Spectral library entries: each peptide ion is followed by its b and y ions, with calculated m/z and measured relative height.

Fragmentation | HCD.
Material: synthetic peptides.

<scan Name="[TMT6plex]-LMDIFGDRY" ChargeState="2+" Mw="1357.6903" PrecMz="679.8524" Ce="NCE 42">
<mass_to_charge>182.081 338.182 343.254 453.209 474.295 510.231 589.322 657.299 702.406 770.383 849.474 885.410 906.496 1016.451 1021.523</mass_to_charge>
<I>30 440 280 20 120 40 999 50 210 250 50 30 20 50 90</I>
<assignment>"y1" "y2" "b1" "y3" "b2" "y4" "b3" "y5" "b4" "y6" "b5" "y7" "b6" "y8" "b7"</assignment>
</scan>

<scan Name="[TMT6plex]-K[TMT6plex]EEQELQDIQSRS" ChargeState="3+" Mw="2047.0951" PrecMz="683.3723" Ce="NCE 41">
<mass_to_charge>106.050 262.151 294.218 349.183 353.180 358.739 423.260 477.242 487.290 551.811 587.428 590.326 608.353 672.382 705.353 716.471 729.896 786.438 833.411 845.513 893.983 946.495 973.572 1075.538 1102.615 1203.596 1215.698 1332.639 1458.784 1461.682</mass_to_charge>
<I>10 120 110 150 50 350 519 160 539 999 70 859 280 150 160 30 649 10 130 50 20 280 40 70 50 50 20 30 20 20</I>
<assignment>"y1" "y2" "b1^2" "y3" "y6^2" "b2^2" "b3^2" "y4" "b4^2" "b5^2" "b1" "y5" "b6^2" "b7^2" "y6" "b2" "b8^2" "b9^2" "y7" "b3" "b11^2" "y8" "b4" "y9" "b5" "y10" "b6" "y11" "b8" "y12"</assignment>
</scan>

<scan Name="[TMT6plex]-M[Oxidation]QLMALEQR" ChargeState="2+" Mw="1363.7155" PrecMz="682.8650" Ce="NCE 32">
<mass_to_charge>175.119 303.178 377.206 432.220 505.264 545.304 616.341 618.348 747.382 749.389 820.426 860.466 933.510 988.524 1062.552 1190.611</mass_to_charge>
<I>330 999 90 50 60 40 160 90 140 90 170 130 110 260 170 40</I>
<assignment>"y1" "y2" "b1" "y3" "b2" "y4" "y5" "b3" "y6" "b4" "b5" "y7" "b6" "y8" "b7" "b8"</assignment>
</scan>

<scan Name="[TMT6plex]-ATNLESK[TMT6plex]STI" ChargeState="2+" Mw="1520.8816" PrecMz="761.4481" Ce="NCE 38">
<mass_to_charge>301.207 402.255 516.298 601.861 629.382 645.377 677.440 695.901 758.425 764.472 845.457 893.514 1006.598 1120.641 1221.689</mass_to_charge>
<I>999 450 689 769 509 599 300 549 879 879 260 440 250 230 470</I>
<assignment>"b1" "b2" "b3" "b7^2" "b4" "b8^2" "y4" "b9^2" "b5" "y5" "b6" "y6" "y7" "y8" "y9"</assignment>
</scan>

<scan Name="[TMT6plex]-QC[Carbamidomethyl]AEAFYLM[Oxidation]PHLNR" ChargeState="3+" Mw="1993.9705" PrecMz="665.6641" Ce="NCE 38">
<mass_to_charge>120.081 175.119 270.156 289.162 318.682 358.229 392.200 402.246 518.259 539.305 589.297 636.358 718.339 783.393 789.376 896.477 936.445 1059.540 1099.508 1212.592 1359.627</mass_to_charge>
<I>649 170 190 90 180 110 30 190 160 160 210 999 599 110 909 60 629 30 180 50 20</I>
<assignment>"immonium F" "y1" "y4^2" "y2" "y5^2" "b1" "y6^2" "y3" "b2" "y4" "b3" "y5" "b4" "y6" "b5" "y7" "b6" "y8" "b7" "b8" "b9"</assignment>
</scan>